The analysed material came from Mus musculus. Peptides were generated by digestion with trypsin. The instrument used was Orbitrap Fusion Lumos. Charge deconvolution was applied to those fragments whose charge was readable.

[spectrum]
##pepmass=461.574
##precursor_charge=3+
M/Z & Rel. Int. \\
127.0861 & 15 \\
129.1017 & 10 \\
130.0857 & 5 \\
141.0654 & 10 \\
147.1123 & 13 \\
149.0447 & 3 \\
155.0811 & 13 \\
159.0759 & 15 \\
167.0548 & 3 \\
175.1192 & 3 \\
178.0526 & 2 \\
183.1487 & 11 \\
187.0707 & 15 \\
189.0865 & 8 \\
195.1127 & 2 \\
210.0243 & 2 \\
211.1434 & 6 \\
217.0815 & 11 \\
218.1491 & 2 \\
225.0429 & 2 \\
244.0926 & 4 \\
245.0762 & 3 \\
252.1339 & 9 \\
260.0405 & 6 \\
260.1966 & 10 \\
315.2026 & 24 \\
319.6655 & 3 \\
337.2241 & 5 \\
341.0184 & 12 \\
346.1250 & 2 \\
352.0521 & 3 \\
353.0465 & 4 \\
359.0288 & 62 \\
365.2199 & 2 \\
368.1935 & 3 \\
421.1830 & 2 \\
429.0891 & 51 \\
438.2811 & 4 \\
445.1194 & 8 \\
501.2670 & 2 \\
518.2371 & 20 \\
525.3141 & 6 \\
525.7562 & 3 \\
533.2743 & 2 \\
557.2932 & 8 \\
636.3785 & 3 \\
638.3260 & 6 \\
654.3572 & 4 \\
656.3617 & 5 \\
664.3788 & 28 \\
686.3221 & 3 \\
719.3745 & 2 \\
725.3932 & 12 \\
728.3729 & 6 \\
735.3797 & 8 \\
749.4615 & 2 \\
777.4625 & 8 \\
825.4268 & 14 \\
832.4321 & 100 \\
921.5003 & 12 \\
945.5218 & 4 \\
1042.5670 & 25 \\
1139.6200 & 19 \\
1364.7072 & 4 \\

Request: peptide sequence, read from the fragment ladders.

The precursor sits at m/z 461.574 with charge 3+, so the neutral mass is 1381.700 Da.

y series, read from the C-terminus, starting from water plus a proton (19.018):
y1 147.1123: +128.0945 = K
y2 218.1491: +71.0368 = A
y3 315.2026: +97.0535 = P
y 501.2670: +186.0644 = a gap, perhaps W, or A + D, or E + G
y 638.3260: +137.0590 = H
y 735.3797: +97.0537 = P
y 832.4321: +97.0524 = P
y 945.5218: +113.0897 = L/I
y 1042.5670: +97.0452 = P
y 1139.6200: +97.0530 = P
Last y ion to whole peptide (MH+): 243.09 = a gap, perhaps D + Q, or E + N, or G + W

Stepping through the b ions from the N-terminus, beginning from a proton (1.007):
b 187.0707: +186.0634 = a gap, perhaps W, or A + D, or E + G
b 244.0926: +57.0219 = G

Sequence with mass gaps: (186.0634 Da)GPPLPPH(186.0644 Da)PAK. Mass does not tell L from I, so L stands for either.

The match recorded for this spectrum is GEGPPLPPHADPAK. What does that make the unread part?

186.0634 Da is GE, whose residues add up to 186.064.
186.0644 Da is AD, whose residues add up to 186.064.
Its calculated mass is 1381.699 Da, and the precursor gives 1381.700.

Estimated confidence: 0.99
Peak labels: y8 at 832.4321, y10 at 1042.5670, y3 at 315.2026, internal PPHAD at 518.2371, y11 at 1139.6200, a2 at 159.0759, b2 at 187.0707, y1 at 147.1123, y1-18 at 129.1017, internal GPP at 252.1339, y7 at 735.3797, y6 at 638.3260, y1-17 at 130.0857, y9 at 945.5218, b3 at 244.0926, y7^2 at 368.1935, b11-18^2 at 525.7562, y6^2 at 319.6655, y2 at 218.1491, b6-18 at 533.2743, internal GPPL at 365.2199, internal PHAD at 421.1830, y5 at 501.2670